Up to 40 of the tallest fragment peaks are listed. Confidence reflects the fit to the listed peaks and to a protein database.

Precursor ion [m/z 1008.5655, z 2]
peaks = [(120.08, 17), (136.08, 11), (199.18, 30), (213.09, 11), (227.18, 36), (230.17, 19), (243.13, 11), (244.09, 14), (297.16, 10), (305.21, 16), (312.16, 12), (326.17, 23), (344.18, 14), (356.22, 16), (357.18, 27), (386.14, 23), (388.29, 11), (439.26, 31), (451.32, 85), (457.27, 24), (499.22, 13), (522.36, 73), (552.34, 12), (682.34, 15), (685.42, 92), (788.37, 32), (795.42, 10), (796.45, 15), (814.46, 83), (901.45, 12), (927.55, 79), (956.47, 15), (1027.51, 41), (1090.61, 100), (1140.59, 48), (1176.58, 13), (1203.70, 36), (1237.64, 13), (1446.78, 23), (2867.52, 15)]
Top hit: LLETIDQLYLEYAK(tmtpro)
Match confidence: 0.99
Formula: C88[13C]7H151N17[15N]2O28; Explained intensity: 73%; Bonds covered: 11 of 13; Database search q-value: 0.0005; Source protein: Alpha-actinin-1 (Actn1, Q9Z1P2); Location: 503-516; Measured neutral mass: 2015.116 Da
Assigned peaks: 1090.61 = y6, 685.42 = y3, 451.32 = y1, 814.46 = y4, 927.55 = y5, 522.36 = y2, 227.18 = b2, 1203.70 = y7, 439.26 = b4-H2O, 199.18 = a2, 357.18 = internal IDQ, 457.27 = b4, 1446.78 = y9, 326.17 = internal LET-H2O, 356.22 = b3, 305.21 = cleaved tag, 796.45 = y4-H2O, 244.09 = internal DQ, 344.18 = internal LET, 552.34 = b5-H2O, 136.08 = imm Y, 243.13 = internal LE, 795.42 = b7-H2O

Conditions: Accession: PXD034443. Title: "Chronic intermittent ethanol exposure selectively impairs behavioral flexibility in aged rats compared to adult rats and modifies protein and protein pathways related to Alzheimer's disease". Source organism: Rattus norvegicus. The sample: material: hippocampus; time: young adult (8 weeks old at start); tmt mix: ethanol gavage and water gavage rats; fraction: 1. Digested with trypsin. Instrument: Q Exactive HF.